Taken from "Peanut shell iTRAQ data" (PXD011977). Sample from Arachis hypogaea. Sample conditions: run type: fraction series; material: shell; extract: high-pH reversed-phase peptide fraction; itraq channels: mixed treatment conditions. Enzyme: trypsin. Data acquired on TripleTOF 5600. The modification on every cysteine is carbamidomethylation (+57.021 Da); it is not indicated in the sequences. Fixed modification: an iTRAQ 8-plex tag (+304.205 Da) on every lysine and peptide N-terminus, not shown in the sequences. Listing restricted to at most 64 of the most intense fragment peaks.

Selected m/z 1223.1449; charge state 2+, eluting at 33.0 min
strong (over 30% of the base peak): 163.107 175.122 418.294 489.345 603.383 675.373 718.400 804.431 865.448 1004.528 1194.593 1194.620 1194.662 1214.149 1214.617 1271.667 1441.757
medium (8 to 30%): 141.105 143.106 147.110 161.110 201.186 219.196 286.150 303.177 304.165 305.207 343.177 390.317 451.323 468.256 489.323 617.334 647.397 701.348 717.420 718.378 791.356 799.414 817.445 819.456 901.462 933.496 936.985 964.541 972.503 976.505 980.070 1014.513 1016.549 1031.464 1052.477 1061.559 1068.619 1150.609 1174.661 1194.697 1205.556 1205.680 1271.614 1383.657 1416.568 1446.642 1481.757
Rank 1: IANDTNAGLGSYVFTNSIQR
Confidence: 0.99
PTMs: only the fixed ones; Chemical formula: C99[13C]7H169N30[15N]O35; Calculated monoisotopic mass: 2444.2603 Da; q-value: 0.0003; Protein: Succinate-semialdehyde dehydrogenase (Ahy_A07g035935, A0A445CEU3); Species: Arachis hypogaea; Observed mass: 2444.275 Da
Interpreted peaks: 175.122 -> y1 +R, 303.177 -> y2 +Q, 617.334 -> y5 +NSI, 718.378 -> y6 +T, 865.448 -> y7 +F, 1214.617 -> y10 +SYV, 1271.614 -> y11 +G, 1441.757 -> y13 +GL, 418.294 -> b1 +I, 603.383 -> b3 +AN, 718.400 -> b4 +D, 819.456 -> b5 +T, 933.496 -> b6 +N, 1004.528 -> b7 +A, 1061.559 -> b8 +G, 1481.757 -> b12, 286.150 -> y2-NH3, 701.348 -> y6-NH3, 1214.149 -> precursor-H2O^2+